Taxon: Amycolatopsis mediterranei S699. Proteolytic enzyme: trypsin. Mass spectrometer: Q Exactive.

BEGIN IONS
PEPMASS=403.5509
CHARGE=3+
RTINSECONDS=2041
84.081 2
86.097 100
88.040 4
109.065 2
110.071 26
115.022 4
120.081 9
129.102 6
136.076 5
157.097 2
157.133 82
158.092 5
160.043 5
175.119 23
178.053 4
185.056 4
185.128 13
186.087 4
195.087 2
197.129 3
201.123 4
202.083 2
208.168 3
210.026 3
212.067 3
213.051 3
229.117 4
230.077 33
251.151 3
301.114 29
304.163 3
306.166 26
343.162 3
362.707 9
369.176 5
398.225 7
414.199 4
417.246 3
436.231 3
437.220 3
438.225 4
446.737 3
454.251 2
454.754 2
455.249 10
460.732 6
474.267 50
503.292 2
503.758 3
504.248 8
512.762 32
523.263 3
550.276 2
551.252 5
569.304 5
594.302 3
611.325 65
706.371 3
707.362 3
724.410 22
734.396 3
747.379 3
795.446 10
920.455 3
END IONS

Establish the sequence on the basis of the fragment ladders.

The precursor, m/z 403.5509 with charge state 3+, has neutral mass 1207.631 Da.

Reading from the C-terminal end, the y series starts at water plus a proton (19.018):
y1 175.119: +156.101 = R
y2 304.163: +129.044 = E
y3 417.246: +113.083 = L/I
y4 474.267: +57.021 = G
y5 611.325: +137.058 = H
y6 724.410: +113.085 = L/I
y7 795.446: +71.036 = A
From the final y ion to the whole peptide (MH+): 413.19 = residues not identified by this step

b series, N-terminal residue first, counted from a proton (1.007):
b2 185.128: +184.121 = a mass that would fit A + L/I
b4 414.199: +229.071 = a mass that would fit D + N

That gives {184.121}{229.071}ALHGLER; these steps do not settle the rest. L is written for L/I.

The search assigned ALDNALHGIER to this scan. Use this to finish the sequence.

AL weighs 184.121, for the gap of 184.121.
DN weighs 229.070, for the gap of 229.071.
Total: 1207.631 Da calculated, 1207.631 Da from the precursor.

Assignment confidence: confident, 99%
Annotated peaks:
175.12,y1
304.16,y2
417.25,y3
474.27,y4
611.33,y5
306.17,y5²⁺
724.41,y6
362.71,y6²⁺
795.45,y7
398.23,y7²⁺
455.25,y8²⁺
512.76,y9²⁺
569.30,y10²⁺
185.13,b2
414.20,b4
158.09,y1-NH3
594.30,y5-NH3
446.74,y8-NH3²⁺
503.76,y9-H2O²⁺
504.25,y9-NH3²⁺
157.13,a2
186.09,internal-NA
195.09,internal-HG
201.12,internal-LD-CO
202.08,internal-DN-CO
229.12,internal-LD
230.08,internal-DN
251.15,internal-LH
301.11,internal-DNA
343.16,internal-LDN
436.23,internal-NALH
86.10,imm L/I
88.04,imm D
110.07,imm H